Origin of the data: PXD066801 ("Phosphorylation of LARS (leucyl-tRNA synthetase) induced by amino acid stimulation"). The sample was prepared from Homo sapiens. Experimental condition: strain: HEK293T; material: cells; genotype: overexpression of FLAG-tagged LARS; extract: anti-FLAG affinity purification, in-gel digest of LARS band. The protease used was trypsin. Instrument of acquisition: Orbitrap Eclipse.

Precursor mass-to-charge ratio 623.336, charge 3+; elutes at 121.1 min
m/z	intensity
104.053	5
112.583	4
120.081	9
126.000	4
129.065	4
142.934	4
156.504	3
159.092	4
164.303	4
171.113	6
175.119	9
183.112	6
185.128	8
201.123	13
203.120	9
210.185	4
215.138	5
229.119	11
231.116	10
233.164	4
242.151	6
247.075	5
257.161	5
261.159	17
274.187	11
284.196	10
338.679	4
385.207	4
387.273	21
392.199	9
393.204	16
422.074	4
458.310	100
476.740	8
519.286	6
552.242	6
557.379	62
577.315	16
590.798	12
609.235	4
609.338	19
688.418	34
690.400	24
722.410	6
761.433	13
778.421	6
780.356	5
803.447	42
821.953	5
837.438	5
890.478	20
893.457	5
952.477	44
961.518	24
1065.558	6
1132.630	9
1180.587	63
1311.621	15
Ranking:
  SSLIHALDDLDMVAIVR	98%
Formula: C81H138N22O26S; Explained intensity: 67%; Bonds covered: 9 of 16; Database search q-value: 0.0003; From protein: X-ray repair cross-complementing protein 5 (XRCC5, P13010); Organism: Homo sapiens; Termini: one end was not made by the enzyme
Fragment assignments:
- immonium M, 104.053
- internal VA, 171.113
- y1, 175.119
- internal SL-H2O, 183.112
- internal AL, 185.128
- internal SL, 201.123
- internal MV-CO, 203.120
- internal LD, 229.119
- internal MV, 231.116
- internal DM, 247.075
- y2-NH3, 257.161
- y2, 274.187
- internal VAI, 284.196
- y3, 387.273
- y4, 458.310
- b9^2, 476.740
- y5, 557.379
- b11^2, 590.798
- b6, 609.338
- y6, 688.418
- y7, 803.447
- b9, 952.477
- b10, 1065.558
- b11, 1180.587
- b12, 1311.621